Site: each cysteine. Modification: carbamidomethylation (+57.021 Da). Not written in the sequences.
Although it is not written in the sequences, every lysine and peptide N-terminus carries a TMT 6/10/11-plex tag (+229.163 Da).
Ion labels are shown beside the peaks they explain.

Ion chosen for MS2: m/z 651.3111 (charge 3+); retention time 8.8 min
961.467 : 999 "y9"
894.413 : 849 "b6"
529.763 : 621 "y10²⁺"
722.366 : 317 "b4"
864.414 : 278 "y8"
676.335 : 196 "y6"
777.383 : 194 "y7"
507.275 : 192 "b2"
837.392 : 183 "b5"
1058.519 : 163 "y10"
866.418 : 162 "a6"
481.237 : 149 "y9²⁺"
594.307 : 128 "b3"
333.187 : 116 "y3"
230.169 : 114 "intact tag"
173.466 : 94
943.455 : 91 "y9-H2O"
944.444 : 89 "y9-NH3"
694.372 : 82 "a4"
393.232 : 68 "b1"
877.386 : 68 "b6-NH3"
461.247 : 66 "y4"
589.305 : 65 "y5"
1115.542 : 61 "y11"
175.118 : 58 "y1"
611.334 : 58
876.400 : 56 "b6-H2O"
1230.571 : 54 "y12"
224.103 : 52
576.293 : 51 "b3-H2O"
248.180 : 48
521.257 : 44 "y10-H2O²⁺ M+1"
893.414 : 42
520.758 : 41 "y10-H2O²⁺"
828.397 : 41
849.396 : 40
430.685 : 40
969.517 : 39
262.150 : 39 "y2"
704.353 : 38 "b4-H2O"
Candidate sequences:
1. YNSQN[+0.9840]GPPSTSQQASR, 0.99
Modifications: deamidation on N5 | Precursor mass error: -6.1 ppm | Explained intensity: 93% | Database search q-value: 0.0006 | Protein match: EDC4-like protein pdc1 beta-propeller domain-containing protein (CTHT_0007720, G0RYS4) | Taxon: Chaetomium thermophilum | Precursor neutral mass: 1950.911 Da | Order not fixed by the main ion series: none

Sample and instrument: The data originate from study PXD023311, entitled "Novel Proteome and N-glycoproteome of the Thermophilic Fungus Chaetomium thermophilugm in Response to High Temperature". The specimen is from Thermochaetoides thermophila. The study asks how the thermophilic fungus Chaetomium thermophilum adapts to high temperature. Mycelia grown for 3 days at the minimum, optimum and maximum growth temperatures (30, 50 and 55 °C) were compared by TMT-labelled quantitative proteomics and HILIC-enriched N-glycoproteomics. Recorded for this sample: strain: CGMCC 3.17990; material: mycelium; medium: CCM medium; time: 3 days growth; temperature: 30, 50 and 55 °C mixed in one TMT set; fraction: 11. The digestion used trypsin. MS/MS on Q Exactive Plus, fragmentation by HCD.